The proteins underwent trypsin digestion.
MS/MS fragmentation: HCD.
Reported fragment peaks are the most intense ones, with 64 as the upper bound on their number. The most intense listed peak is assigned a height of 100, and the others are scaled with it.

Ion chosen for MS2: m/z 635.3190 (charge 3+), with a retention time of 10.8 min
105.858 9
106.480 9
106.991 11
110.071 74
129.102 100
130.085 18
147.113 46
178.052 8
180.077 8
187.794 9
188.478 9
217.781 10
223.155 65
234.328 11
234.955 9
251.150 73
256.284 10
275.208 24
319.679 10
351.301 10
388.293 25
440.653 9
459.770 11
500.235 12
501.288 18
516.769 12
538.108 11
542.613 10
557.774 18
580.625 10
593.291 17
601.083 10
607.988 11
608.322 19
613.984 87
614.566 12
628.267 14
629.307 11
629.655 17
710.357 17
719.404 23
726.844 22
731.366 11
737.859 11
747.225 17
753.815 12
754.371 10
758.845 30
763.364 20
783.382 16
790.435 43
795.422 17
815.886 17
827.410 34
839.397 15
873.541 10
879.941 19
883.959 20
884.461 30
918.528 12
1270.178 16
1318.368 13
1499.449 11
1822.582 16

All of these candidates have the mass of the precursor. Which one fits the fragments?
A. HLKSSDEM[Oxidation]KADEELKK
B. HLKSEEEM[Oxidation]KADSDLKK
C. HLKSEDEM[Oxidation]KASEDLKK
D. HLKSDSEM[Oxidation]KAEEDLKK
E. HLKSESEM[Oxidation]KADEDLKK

C; HLKSEDEM[Oxidation]KASEDLKK. Matched b and y fragment ions: 8 for A, 8 for B, 16 for C, 8 for D and 8 for E.

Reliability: firm
Explained peaks:
* 110.07 = imm H
* 129.10 = y1-H2O
* 130.09 = y1-NH3
* 147.11 = y1
* 223.16 = a2
* 251.15 = b2
* 275.21 = y2
* 388.29 = y3
* 459.77 = y8²⁺
* 557.77 = b9²⁺
* 593.29 = b10²⁺
* 629.31 = precursor-H2O³⁺
* 629.66 = precursor-NH3³⁺
* 710.36 = b6
* 719.40 = y6
* 731.37 = y13-CH4SO²⁺
* 754.37 = y13-H2O²⁺
* 758.85 = b13²⁺
* 763.36 = y13²⁺
* 790.44 = y7
* 827.41 = y14²⁺
* 839.40 = b7
* 883.96 = y15²⁺
* 884.46 = y15²⁺ M+1
* 918.53 = y8